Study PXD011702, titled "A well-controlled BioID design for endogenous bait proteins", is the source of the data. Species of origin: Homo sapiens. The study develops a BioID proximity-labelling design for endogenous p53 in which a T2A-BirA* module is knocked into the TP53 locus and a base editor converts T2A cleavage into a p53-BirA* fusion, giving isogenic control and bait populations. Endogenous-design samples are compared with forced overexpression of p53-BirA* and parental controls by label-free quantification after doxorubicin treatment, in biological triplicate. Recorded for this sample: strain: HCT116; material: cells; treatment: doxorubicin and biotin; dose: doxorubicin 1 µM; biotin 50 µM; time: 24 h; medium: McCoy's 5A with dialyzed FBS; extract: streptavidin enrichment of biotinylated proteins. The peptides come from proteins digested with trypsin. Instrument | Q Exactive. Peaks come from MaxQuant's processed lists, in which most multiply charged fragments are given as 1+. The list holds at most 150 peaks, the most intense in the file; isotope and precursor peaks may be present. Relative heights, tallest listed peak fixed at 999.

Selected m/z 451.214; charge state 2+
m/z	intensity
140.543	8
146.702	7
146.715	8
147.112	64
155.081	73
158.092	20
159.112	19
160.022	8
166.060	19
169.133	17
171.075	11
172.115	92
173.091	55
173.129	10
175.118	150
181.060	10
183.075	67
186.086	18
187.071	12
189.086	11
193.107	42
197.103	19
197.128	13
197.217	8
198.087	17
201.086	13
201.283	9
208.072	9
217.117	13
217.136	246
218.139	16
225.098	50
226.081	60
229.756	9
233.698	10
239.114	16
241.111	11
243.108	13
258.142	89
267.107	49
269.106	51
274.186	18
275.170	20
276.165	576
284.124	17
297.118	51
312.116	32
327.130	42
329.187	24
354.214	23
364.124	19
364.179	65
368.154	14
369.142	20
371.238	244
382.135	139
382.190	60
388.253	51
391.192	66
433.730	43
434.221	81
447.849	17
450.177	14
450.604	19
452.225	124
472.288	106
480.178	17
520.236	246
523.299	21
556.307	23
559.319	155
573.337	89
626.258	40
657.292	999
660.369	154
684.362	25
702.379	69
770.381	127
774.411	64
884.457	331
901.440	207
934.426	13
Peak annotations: 158.09 is y1-17 | 175.12 is y1 | 217.14 is a2 | 218.14 is a2 iso1 | 239.11 is internal HE-28 | 267.11 is internal HE | 276.17 is y2 | 364.12 is internal HED-18 | 364.18 is b3-18 | 382.14 is internal HED | 382.19 is b3 | 391.19 is y3 | 520.24 is y4 | 626.26 is b5 | 657.29 is y5 | 770.38 is y6
Likeliest peptide: MIHEDTR, 0.99
Chemical formula: C36H60N12O13S
Calculated monoisotopic mass: 900.4124 Da
Intensity explained: 48%
Cleavages seen: 6 of 6
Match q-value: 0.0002
Precursor neutral mass: 900.413 Da
Order not fixed by the main ion series: none